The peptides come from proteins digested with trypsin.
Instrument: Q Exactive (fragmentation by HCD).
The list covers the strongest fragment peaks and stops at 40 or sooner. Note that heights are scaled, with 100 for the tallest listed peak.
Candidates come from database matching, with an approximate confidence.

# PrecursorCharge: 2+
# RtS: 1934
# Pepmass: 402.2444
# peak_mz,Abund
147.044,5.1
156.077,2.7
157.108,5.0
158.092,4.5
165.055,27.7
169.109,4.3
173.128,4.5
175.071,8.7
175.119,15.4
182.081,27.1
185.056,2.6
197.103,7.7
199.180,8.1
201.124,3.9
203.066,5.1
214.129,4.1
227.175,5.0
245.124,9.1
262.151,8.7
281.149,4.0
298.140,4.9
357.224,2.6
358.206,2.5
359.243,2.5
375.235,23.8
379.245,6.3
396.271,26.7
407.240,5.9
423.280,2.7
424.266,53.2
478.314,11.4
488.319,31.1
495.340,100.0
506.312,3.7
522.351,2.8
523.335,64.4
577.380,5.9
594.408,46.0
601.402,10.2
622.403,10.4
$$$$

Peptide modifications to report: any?
Nope.

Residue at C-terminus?
Y = tyrosine.

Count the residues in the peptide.
Residue count: 7.

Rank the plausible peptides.
RGPLVVY, strong, 90%

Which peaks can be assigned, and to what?
495.340 a5; 523.335 b5; 424.266 b4; 594.408 a6; 182.081 y1; 396.271 a4; 622.403 b6; 197.103 b2-NH3; 407.240 b4-NH3; 214.129 b2; 281.149 y2; 506.312 b5-NH3